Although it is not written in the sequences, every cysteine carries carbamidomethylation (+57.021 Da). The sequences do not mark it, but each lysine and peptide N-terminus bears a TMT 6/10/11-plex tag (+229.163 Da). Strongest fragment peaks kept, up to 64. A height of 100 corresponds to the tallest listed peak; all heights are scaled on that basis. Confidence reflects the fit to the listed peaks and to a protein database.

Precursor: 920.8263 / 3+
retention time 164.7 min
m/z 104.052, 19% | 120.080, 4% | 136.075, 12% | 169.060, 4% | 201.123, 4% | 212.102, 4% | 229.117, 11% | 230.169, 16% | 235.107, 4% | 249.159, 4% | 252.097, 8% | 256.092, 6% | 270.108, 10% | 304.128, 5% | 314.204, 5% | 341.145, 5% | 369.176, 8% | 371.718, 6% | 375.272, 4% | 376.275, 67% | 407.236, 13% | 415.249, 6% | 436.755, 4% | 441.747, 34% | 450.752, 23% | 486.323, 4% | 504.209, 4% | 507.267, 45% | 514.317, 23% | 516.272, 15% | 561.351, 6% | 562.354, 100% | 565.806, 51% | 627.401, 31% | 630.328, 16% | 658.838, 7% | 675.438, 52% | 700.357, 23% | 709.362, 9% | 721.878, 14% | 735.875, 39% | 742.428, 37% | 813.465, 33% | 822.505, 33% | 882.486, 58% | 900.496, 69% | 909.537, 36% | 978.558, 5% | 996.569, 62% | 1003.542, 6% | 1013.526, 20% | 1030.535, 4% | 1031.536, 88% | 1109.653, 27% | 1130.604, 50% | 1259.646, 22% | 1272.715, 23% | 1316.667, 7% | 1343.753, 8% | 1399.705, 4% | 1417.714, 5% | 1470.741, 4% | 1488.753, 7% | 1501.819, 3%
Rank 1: GQVIDASMVEGTAYLSSFLWK
Posterior probability: 99%
Other contenders: none found
PTMs: only the fixed ones; Precursor mass error: -1.4 ppm; Bonds covered: 19 of 20; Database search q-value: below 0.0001
Peak identities: 562.354 (y2); 1031.536 (b8); 900.496 (b7); 376.275 (y1); 996.569 (y6); 882.486 (b7-H2O); 675.438 (y3); 1130.604 (b9); 742.428 (b5); 909.537 (y5); 813.465 (b6); 822.505 (y4); 627.401 (b4); 1109.653 (y7); 1272.715 (y8); 514.317 (b3); 1259.646 (b10); 1013.526 (b8-H2O); 104.052 (Imm-M); 230.169 (cleaved tag); 136.075 (Imm-Y); 229.117 (internal-ID); 1343.753 (y9); 1316.667 (b11); 1488.753 (b13); 1003.542 (a8); 415.249 (b2); 1417.714 (b12); 978.558 (y6-H2O); 235.107 (internal-AY); 120.080 (Imm-F); 1399.705 (b12-H2O); 201.123 (internal-LS); 1470.741 (b13-H2O); 486.323 (a3); 1501.819 (y11)

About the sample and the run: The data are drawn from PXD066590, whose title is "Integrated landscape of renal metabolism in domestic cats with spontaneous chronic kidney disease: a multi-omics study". The sample originates from Felis catus. Recorded for this sample: material: kidney cortex. Proteolytic enzyme: trypsin. Source instrument: Orbitrap Fusion Lumos.